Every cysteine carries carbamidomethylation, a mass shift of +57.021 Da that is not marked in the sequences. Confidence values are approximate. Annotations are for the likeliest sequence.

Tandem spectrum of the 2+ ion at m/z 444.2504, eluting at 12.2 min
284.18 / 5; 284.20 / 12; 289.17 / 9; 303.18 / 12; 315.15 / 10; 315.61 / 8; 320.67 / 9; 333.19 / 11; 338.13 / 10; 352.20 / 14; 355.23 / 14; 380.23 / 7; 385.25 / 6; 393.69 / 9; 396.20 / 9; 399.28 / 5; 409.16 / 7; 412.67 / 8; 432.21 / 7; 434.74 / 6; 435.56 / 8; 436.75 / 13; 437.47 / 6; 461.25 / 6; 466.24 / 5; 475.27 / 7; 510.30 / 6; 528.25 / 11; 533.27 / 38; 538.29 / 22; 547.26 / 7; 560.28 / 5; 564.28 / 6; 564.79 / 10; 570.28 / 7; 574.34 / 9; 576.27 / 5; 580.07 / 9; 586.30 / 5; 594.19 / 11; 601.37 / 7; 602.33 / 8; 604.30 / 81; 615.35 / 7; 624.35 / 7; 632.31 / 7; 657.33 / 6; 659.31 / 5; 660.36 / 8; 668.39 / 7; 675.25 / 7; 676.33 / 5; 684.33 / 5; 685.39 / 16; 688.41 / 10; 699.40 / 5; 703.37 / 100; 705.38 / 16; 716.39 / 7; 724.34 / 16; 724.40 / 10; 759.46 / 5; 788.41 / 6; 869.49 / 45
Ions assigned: y2 +QR (303.18), y4 +TE (533.27), y5 +A (604.30), y6 +V (703.37), y6^2 (352.20), b3 +ALV (284.20), b4 +A (355.23), y5-18 (586.30)
Peptide candidates:
1) ALVATEQR (confidence 0.90)
PTMs: none; Formula: C37H66N12O13; Explained intensity: 36%; Bond coverage: 4 of 7; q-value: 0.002; From protein: Uncharacterized protein (CHLRE_06g251400v5, A8HYN3); Protein's organism: Chlamydomonas reinhardtii; Measured neutral mass: 886.486 Da

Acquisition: Sample species: Chlamydomonas reinhardtii. Sample conditions: material: purified mitochondria; extract: immunoprecipitation eluate. Digestion protease: trypsin. Run on Q Exactive.